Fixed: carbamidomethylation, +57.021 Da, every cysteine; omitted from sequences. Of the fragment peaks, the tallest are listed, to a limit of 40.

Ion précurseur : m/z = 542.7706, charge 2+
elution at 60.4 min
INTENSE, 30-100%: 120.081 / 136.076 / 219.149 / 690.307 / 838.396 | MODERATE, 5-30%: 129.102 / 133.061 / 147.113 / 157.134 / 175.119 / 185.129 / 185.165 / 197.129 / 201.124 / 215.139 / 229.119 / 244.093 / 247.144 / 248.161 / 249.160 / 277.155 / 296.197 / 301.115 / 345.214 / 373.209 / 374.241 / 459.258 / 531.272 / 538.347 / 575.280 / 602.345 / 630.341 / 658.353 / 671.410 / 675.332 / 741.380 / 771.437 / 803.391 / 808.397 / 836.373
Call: FVYGEDNLK (confidence 98%)
Modified residues: none
Elemental formula: C50H73N11O16
Calculated monoisotopic mass: 1083.5237 Da
Precursor mass error: +2.7 ppm
Bonds covered: 4 of 8
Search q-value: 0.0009
Source protein: site-specific DNA-methyltransferase (adenine-specific) (HMPREF0397_1331, D5RDP6)
Residues: 1048-1056
Stretches of unproven order: F1-V2, G4-D6, N7-L8
Annotated peaks:
120.081  imm. F
219.149  a2
136.076  imm. Y
838.396  y7
675.332  y6
147.113  y1
247.144  b2
129.102  y1-H2O
374.241  y3

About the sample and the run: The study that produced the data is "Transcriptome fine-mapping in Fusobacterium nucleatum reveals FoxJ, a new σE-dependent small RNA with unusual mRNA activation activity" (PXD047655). Sample origin: Fusobacterium nucleatum subsp. nucleatum ATCC 23726. Recorded for this sample: strain: ATCC 23726; material: cells; genome: NZ_CP028109.1. The enzyme used for digestion was trypsin. Fragmentation by HCD; spectra measured on Orbitrap Fusion.